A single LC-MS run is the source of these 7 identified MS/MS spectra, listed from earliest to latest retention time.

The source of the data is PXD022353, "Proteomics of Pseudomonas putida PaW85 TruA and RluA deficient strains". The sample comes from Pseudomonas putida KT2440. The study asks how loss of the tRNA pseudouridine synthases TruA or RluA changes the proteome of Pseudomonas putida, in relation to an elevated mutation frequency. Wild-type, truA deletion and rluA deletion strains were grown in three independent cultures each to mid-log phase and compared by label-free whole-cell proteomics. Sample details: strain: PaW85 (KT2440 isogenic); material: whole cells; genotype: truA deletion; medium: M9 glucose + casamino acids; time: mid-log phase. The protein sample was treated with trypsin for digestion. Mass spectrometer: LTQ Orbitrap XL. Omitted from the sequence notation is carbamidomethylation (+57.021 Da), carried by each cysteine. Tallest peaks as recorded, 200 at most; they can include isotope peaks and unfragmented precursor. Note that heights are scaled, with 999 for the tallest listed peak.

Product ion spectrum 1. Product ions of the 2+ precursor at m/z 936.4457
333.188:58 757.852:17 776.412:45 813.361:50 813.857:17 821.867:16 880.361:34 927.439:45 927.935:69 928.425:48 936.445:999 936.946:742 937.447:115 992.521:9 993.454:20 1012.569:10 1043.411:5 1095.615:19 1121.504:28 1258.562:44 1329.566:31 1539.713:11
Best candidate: TKQGQAHQISSEEDASR
Match confidence: very likely, 90%
Assignments: y3 333.188, y14^2 757.852, y15-17^2 813.361, y15-17^2 M+1 813.857, y15^2 821.867, y8 880.361, parent-18^2 927.439, parent-17^2 927.935, parent^2 936.445, parent^2 M+1 936.946, parent^2 M+2 937.447, b9 992.521, y9 993.454, y10 1121.504, y11 1258.562, b14 1539.713

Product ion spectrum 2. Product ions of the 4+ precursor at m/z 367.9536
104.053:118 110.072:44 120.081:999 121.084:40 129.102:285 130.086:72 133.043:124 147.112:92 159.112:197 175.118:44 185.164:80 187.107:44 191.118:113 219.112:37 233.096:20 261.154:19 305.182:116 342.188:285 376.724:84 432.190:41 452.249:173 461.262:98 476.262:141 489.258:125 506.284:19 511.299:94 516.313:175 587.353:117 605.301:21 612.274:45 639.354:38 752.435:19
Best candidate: MKGDVSVIQHLNK
Match confidence: near certain, 99%
Assignments: immonium M 104.053, immonium H 110.072, y1-18 129.102, y1-17 130.086, y1 147.112, y2 261.154, y6^2 376.724, b4 432.190, y8-17^2 461.262, y4 511.299, y5 639.354, y6 752.435

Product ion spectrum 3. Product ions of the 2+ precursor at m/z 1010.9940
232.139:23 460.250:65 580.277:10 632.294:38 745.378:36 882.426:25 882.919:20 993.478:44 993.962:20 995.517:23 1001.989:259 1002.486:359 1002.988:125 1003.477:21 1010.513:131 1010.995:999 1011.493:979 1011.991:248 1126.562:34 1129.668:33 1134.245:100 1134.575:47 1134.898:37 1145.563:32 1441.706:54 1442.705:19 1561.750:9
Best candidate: EKANHSEVMHIIGDVEGR
Match confidence: very likely, 90%
Assignments: y2 232.139, y4 460.250, b5 580.277, y6 632.294, y7 745.378, y16^2 882.426, y9 995.517, parent-18^2 1001.989, parent-17^2 1002.486, parent-17^2 M+1 1002.988, parent^2 1010.995, parent^2 M+1 1011.493, parent^2 M+2 1011.991, y10 1126.562, y13 1441.706, y13 M+1 1442.705, b14 1561.750

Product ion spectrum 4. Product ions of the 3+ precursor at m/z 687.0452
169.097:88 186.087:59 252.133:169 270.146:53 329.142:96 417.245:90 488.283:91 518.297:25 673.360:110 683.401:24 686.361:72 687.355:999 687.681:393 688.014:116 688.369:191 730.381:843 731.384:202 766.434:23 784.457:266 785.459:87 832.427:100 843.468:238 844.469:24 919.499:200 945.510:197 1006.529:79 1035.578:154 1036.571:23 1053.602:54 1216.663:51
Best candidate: AELKQLTPATYIGNAAAQAK
Match confidence: very likely, 90%
Assignments: internal PA 169.097, internal NA 186.087, internal TPA-18 252.133, internal TPA 270.146, y4 417.245, y5 488.283, b10-18^2 518.297, y7 673.360, b6 683.401, y8 730.381, y8 M+1 731.384, b7-18 766.434, b7 784.457, b7 M+1 785.459, y9 843.468, y9 M+1 844.469, y10 1006.529, b10-18 1035.578, b10 1053.602, b11 1216.663

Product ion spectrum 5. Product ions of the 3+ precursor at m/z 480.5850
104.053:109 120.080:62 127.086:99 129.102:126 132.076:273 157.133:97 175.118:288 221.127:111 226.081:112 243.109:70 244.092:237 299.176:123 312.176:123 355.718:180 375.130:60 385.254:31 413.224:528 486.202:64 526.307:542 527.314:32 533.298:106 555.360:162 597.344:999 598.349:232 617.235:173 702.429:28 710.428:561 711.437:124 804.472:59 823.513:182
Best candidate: NQDQMLLALTHR
Match confidence: near certain, 99%
Assignments: immonium M 104.053, y1 175.118, b2-17 226.081, b2 243.109, internal QD 244.092, y5^2 299.176, y2 312.176, y6^2 355.718, internal DQM 375.130, y3 413.224, y4 526.307, y4 M+1 527.314, y9-17^2 533.298, y5 597.344, y5 M+1 598.349, b5 617.235, y6 710.428, y6 M+1 711.437, y7 823.513

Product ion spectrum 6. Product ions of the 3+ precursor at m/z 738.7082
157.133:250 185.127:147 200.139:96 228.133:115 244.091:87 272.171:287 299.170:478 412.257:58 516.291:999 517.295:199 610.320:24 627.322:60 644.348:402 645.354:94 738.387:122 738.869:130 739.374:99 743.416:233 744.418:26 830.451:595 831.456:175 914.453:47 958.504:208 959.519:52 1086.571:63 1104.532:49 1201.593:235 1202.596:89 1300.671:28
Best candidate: AINLSESAQVDQQSVQPFPR
Match confidence: near certain, 99%
Assignments: a2 157.133, b2 185.127, internal IN-28 200.139, internal IN 228.133, internal DQ 244.091, y2 272.171, b3 299.170, b4 412.257, y4 516.291, y4 M+1 517.295, b6-18 610.320, y5-17 627.322, y5 644.348, y5 M+1 645.354, y6 743.416, y6 M+1 744.418, y7 830.451, y7 M+1 831.456, b9 914.453, y8 958.504, y9 1086.571, y10 1201.593, y10 M+1 1202.596, y11 1300.671

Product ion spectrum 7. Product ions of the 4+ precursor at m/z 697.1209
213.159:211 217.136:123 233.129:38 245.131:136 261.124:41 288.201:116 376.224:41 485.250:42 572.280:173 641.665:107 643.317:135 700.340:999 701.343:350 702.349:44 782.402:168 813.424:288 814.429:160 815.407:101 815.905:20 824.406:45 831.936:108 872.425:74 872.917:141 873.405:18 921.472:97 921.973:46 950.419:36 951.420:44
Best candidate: VLYPINKADKQDEIMTLLGASYFR
Match confidence: very likely, 90%
Assignments: b2 213.159, internal IM-28 217.136, internal YP-28 233.129, internal IM 245.131, internal YP 261.124, b3 376.224, y3 485.250, y4 572.280, y5 643.317, y6 700.340, y6 M+1 701.343, y6 M+2 702.349, y7 813.424, y7 M+1 814.429, b16-18^2 921.472, b16-18^2 M+1 921.973